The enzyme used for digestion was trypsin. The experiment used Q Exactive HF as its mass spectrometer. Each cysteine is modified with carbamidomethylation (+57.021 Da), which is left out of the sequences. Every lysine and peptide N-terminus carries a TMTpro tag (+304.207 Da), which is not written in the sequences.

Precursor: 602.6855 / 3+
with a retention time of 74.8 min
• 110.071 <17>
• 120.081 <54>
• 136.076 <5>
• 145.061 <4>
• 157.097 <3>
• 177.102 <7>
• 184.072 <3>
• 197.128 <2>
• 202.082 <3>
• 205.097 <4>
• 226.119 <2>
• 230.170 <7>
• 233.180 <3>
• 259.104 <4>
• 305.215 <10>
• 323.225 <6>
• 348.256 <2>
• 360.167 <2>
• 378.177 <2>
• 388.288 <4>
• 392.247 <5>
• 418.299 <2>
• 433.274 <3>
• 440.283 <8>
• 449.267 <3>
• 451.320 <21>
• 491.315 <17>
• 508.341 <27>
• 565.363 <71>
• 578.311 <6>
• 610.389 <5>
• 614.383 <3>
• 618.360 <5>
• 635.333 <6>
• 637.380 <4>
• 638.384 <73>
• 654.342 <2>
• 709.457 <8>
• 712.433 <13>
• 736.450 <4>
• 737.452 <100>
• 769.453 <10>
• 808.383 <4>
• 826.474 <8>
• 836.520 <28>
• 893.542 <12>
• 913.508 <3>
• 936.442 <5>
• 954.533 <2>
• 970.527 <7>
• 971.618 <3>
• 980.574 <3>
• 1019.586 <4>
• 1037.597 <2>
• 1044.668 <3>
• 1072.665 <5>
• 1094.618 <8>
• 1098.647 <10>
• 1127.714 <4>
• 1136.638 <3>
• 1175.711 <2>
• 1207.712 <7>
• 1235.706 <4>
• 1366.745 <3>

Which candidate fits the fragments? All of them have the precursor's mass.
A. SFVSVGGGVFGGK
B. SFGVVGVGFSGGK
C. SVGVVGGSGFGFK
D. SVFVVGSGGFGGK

Candidate D, SVFVVGSGGFGGK.

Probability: 99%
Ions assigned: {"120.08": "imm. F", "145.06": "int GS", "157.10": "int VG", "177.10": "int GF-CO", "184.07": "int GSG-H2O", "202.08": "int GSG", "205.10": "int GF", "259.10": "int GSGG", "305.22": "intact tag", "392.25": "b1", "451.32": "y1", "491.32": "b2", "508.34": "y2", "565.36": "y3", "610.39": "a3", "638.38": "b3", "709.46": "a4", "712.43": "y4", "737.45": "b4", "769.45": "y5", "826.47": "y6", "836.52": "b5", "893.54": "b6", "913.51": "y7", "970.53": "y8", "980.57": "b7", "1019.59": "b8-H2O", "1037.60": "b8", "1094.62": "b9"}